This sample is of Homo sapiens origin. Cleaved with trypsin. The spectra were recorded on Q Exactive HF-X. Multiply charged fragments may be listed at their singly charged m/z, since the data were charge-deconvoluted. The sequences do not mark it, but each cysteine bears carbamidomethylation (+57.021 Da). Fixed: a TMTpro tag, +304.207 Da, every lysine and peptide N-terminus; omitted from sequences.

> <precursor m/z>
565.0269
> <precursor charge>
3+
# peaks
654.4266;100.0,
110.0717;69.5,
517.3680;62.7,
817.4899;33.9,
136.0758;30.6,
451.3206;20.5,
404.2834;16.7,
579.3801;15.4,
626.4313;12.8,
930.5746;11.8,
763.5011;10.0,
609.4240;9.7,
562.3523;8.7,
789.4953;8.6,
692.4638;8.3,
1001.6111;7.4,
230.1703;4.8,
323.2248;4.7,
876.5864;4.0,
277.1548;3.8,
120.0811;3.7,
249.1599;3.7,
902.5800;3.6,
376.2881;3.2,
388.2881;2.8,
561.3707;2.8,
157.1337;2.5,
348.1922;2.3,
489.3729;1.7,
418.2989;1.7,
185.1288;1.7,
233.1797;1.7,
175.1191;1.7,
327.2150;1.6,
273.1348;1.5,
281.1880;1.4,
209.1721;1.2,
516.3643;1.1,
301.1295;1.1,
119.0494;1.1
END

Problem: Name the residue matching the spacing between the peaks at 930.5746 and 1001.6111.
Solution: Gap of 71.0365 observed, consistent with residue mass 71.0371 for alanine (A).

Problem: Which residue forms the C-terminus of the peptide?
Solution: K, that is, lysine.

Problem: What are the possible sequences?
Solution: VLHYLAIQK (prob. 99%)

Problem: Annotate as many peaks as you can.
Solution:
654.43,b3
110.07,imm. H
517.37,b2
817.49,b4
136.08,imm. Y
451.32,y1
404.28,b1
579.38,y2
626.43,a3
930.57,b5
763.50,y4
562.35,y2-NH3
789.50,a4
692.46,y3
1001.61,b6
876.59,y5
277.15,internal-YL
249.16,internal-YL-CO
902.58,a5
376.29,a1
561.37,y2-H2O
157.13,internal-LA-CO
348.19,internal-YLA
489.37,a2
185.13,internal-LA
273.13,internal-HY-CO
301.13,internal-HY

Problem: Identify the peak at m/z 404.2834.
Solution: The signal at m/z 404.2834 corresponds to b1, namely the first residue (V), charge 1+.

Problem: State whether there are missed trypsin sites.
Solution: No site was missed.